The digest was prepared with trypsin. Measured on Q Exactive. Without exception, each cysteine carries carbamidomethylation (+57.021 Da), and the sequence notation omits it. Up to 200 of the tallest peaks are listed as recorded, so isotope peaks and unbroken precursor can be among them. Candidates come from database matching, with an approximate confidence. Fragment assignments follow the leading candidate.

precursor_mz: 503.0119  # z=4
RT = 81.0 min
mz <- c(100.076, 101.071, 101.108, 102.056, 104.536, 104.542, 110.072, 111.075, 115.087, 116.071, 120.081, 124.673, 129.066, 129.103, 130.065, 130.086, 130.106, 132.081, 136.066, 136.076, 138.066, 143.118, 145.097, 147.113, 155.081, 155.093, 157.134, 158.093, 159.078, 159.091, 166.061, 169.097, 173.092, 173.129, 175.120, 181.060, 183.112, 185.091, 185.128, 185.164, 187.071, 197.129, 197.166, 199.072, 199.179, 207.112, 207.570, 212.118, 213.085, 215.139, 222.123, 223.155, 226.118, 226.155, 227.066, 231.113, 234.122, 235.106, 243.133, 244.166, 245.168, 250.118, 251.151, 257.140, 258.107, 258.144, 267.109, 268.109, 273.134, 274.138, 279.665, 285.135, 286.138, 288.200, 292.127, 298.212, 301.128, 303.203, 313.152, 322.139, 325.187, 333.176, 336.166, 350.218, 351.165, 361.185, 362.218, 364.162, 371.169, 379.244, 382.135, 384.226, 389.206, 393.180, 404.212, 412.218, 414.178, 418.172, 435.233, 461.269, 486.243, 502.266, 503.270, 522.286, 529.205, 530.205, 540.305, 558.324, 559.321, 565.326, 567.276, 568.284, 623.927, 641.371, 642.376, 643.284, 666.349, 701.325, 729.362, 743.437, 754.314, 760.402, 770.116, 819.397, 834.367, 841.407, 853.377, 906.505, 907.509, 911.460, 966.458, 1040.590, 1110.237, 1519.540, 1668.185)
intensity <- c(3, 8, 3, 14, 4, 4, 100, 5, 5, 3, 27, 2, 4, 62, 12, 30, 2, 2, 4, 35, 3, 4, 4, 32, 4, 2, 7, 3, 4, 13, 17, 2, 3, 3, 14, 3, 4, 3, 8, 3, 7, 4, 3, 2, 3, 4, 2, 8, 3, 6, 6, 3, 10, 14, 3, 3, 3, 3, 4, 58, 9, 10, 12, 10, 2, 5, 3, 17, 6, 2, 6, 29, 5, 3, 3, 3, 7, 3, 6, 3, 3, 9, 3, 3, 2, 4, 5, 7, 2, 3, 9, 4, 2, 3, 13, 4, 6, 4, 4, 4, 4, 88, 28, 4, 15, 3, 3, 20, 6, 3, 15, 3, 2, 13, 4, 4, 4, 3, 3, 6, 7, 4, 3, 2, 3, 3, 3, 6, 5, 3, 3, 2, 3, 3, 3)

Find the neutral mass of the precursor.
Evaluating 4 × (m/z − 1.00728) gives 2008.018 Da.

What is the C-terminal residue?
The residue is lysine (K).

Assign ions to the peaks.
147.113 is y(1) +K; 303.203 is y(3) +GV; 461.269 is y(5) +GT; 558.324 is y(6) +P; 279.665 is y(6)^2+; 743.437 is y(8) +GK; 906.505 is y(9) +Y; 522.286 is y(10)^2+ +H; 285.135 is b(2) +FH; 414.178 is b(3) +E; 529.205 is b(4) +D; 754.314 is b(6) +PQ; 853.377 is b(7) +V; 966.458 is b(8) +L; 129.103 is y(1)-H2O; 130.086 is y(1)-NH3; 257.140 is a(2); 258.144 is internal TGV; 313.152 is internal PGTG; 325.187 is internal PQV; 350.218 is internal VLH; 382.135 is internal HED; 384.226 is internal KPGT; 412.218 is internal PGTGV; 486.243 is internal HYGK; 101.071 is immonium Q; 101.108 is immonium K; 102.056 is immonium E; 110.072 is immonium H; 120.081 is immonium F; 136.076 is immonium Y; 111.075 is immonium H M+1; 130.106 is y(1)-H2O M+1; 286.138 is b(2) M+1; 530.205 is b(4) M+1; 907.509 is y(9) M+1

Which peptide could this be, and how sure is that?
FHEDPQVLHYGKPGTGVK
Match probability: 99%
Close rivals: n/a
Likely interfering peptide: KIHWM[Oxidation]EVYAGEK/3 at m/z 502.92, with 333.176 is y(3); 379.244 is b(3); 404.212 is y(4); 565.326 is b(4); 567.276 is y(5); 666.349 is y(6); 841.407 is b(6)